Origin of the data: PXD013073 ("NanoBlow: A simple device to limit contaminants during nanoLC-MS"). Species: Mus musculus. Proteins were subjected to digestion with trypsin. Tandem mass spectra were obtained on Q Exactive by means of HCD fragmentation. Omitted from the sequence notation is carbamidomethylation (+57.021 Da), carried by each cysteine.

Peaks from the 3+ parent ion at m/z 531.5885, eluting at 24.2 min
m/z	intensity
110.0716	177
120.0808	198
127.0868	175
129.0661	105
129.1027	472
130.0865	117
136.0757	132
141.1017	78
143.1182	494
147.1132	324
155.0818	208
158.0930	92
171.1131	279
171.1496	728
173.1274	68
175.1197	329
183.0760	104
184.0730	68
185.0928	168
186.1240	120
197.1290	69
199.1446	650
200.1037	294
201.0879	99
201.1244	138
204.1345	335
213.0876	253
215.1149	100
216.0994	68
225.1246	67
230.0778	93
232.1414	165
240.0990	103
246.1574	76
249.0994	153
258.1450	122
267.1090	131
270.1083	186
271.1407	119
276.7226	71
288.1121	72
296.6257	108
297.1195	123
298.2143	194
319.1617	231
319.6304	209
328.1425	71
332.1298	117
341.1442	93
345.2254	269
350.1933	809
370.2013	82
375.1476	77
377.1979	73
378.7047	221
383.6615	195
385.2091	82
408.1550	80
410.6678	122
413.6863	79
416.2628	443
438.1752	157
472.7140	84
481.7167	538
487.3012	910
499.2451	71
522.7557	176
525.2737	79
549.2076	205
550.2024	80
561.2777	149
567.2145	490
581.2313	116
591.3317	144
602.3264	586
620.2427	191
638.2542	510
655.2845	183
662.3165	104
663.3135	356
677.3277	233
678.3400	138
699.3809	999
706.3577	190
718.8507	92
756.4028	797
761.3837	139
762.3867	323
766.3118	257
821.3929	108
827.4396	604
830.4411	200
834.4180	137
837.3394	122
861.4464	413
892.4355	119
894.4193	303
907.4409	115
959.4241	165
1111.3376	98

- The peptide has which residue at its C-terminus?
  R, arginine.

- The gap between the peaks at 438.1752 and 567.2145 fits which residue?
  A gap of 129.0393 fits glutamate (E), residue mass 129.0426.

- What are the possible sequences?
  * EHGNEAQAGPDAALGR	firm, 99%

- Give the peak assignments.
  175.1197 = y1; 232.1414 = y2; 345.2254 = y3; 416.2628 = y4; 487.3012 = y5; 602.3264 = y6; 699.3809 = y7; 350.1933 = y7^2+; 756.4028 = y8; 378.7047 = y8^2+; 827.4396 = y9; 267.1090 = b2; 438.1752 = b4; 567.2145 = b5; 638.2542 = b6; 319.6304 = b6^2+; 766.3118 = b7; 383.6615 = b7^2+; 158.0930 = y1-NH3; 215.1149 = y2-NH3; 249.0994 = b2-H2O; 549.2076 = b5-H2O; 620.2427 = b6-H2O; 375.1476 = b7-NH3^2+; 410.6678 = b8-NH3^2+; 127.0868 = int(GP-CO); 129.0661 = int(AG); 143.1182 = int(LG-CO); 155.0818 = int(GP); 171.1131 = int(LG); 183.0760 = int(EA-H2O); 185.0928 = int(PD-CO); 200.1037 = int(AQ); 201.0879 = int(EA); 213.0876 = int(PD); 270.1083 = int(GPD); 271.1407 = int(AQA); 341.1442 = int(AGPD); 110.0716 = immonium H

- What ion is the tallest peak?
  m/z 699.3809 corresponds to y7, i.e. the last 7 residues (PDAALGR), charge 1+.

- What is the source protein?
  3'(2'),5'-bisphosphate nucleotidase 1 (Bpnt1, A0A1B0GRV0), residues 167 to 182.